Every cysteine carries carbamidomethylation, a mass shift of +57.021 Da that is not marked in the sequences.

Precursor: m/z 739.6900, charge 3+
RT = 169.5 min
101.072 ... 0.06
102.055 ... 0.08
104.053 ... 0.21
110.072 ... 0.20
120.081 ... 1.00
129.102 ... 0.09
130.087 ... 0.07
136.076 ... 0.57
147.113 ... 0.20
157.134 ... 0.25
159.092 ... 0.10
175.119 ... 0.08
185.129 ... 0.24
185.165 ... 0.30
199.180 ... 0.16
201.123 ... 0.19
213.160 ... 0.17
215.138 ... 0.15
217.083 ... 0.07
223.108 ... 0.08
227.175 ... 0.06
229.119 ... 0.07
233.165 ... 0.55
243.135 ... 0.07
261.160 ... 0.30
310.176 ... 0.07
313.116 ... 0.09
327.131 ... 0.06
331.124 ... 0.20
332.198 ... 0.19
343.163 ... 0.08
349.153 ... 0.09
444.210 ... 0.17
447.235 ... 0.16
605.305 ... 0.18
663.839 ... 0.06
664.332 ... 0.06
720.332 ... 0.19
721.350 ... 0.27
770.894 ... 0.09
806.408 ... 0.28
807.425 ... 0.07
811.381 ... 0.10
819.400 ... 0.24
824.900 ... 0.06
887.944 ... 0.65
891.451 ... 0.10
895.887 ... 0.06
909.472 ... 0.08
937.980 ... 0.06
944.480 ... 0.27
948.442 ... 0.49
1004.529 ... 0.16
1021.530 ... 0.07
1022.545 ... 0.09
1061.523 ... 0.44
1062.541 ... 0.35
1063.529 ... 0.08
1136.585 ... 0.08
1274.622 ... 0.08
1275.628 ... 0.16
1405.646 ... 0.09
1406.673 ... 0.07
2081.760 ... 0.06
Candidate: LFAANYMMNVIEVDSAHYK as its M+1 isotope
How sure: medium
Alternatives: LFAANYMMN(+0.98)VIEVDSAHYK (very low)
From protein: E3 ubiquitin-protein ligase DTX3L (DTX3L, Q8TDB6) | Location: 368-386 | Species: Homo sapiens
Identified fragments (best match): {"102.055": "imm. E", "104.053": "imm. M", "110.072": "imm. H", "120.081": "imm. F", "129.102": "y1-H2O", "130.087": "y1-NH3", "136.076": "imm. Y", "147.113": "y1", "185.165": "int. VI-CO", "201.123": "int. EV-CO", "213.160": "int. VI", "215.138": "int. IE-CO", "229.119": "int. EV", "233.165": "a2", "243.135": "int. IE", "261.160": "b2", "310.176": "y2", "332.198": "b3", "349.153": "int. ANY", "447.235": "y3", "605.305": "y5", "720.332": "y6", "811.381": "b7", "819.400": "y7", "948.442": "y8", "1061.523": "y9"}

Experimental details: Species of origin: Homo sapiens. Sample details: strain: MCF7; material: cell line. Protein cleavage by trypsin. Fragmentation used: HCD.